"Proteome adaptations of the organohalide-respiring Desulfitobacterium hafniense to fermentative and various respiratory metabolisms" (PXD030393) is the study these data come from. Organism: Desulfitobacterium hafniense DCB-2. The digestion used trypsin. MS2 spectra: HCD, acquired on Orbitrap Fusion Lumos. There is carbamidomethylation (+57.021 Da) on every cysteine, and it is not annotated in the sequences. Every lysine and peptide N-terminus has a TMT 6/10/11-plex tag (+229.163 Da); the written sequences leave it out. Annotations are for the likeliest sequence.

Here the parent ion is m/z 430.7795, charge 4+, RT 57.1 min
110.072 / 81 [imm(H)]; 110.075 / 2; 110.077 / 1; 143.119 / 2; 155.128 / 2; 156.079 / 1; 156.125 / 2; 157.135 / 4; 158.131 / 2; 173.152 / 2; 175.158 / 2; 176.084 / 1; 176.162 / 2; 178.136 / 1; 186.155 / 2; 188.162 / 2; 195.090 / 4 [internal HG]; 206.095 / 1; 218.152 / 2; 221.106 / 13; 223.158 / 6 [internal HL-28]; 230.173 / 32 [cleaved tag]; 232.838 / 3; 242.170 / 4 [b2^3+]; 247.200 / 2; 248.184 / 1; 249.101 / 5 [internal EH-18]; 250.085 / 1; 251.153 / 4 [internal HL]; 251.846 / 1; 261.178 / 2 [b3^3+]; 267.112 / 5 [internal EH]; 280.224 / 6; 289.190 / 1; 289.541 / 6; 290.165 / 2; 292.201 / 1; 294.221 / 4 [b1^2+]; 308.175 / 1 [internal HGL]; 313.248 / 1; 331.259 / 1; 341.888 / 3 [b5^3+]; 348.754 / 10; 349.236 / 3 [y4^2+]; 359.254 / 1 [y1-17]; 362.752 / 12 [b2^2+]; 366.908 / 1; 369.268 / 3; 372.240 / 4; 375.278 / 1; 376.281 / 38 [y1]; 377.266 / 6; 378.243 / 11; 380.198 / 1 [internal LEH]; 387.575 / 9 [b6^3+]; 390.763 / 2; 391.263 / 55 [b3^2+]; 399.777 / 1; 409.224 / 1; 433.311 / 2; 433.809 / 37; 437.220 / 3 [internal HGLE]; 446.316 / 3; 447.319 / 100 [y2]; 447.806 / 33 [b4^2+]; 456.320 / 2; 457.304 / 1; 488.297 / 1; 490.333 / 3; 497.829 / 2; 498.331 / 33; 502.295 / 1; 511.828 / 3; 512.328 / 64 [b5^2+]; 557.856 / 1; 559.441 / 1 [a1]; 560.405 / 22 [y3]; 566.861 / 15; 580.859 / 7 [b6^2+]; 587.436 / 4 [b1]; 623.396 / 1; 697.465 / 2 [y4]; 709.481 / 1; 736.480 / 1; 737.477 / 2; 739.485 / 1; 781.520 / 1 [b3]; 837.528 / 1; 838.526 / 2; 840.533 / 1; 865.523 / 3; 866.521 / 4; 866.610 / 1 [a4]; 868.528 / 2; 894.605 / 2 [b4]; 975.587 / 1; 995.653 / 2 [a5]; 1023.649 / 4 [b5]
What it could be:
* KHGLEHLAK - 0.99
Modifications: only the fixed ones; Elemental formula: C70[13C]12H137N18[15N]3O18; Monoisotopic mass: 1719.0764 Da; Mass error: +7.2 ppm; Matched intensity: 69%; Bonds covered: 8 of 8; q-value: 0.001; From protein: Methylenetetrahydrofolate reductase (Dhaf_0077, B8FY41); Stretches of unproven order: none